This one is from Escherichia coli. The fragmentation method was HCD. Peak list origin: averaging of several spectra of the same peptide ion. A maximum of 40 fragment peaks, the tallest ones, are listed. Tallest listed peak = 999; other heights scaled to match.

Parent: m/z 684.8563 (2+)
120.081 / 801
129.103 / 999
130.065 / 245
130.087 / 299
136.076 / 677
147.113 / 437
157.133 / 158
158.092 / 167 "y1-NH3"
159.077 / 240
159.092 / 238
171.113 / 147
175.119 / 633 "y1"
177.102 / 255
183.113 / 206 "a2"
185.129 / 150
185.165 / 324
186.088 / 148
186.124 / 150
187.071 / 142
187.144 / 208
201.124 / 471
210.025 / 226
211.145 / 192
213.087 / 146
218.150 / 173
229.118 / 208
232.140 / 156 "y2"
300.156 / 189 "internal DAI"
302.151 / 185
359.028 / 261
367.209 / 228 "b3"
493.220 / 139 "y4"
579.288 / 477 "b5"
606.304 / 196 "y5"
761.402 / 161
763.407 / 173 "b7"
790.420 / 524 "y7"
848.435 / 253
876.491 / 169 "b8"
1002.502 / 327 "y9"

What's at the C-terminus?
Arginine, symbol R.

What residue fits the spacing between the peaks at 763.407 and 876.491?
Between the peaks lies a gap of 113.084, matching leucine or isoleucine (L/I), for which the residue mass is 113.084.

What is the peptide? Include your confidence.
E[-18.0106]VRPDAIIC[+57.0215]TGR (prob. 0.99)

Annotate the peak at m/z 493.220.
mz=493.220; ion=y4; description=the last 4 residues (CTGR), charge 1+

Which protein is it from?
NADP-dependent malic enzyme (maeB, P76558), residues 300 to 311.

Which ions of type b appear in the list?
b3, b5, b7 and b8.

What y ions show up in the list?
y1, y2, y4, y5, y7 and y9.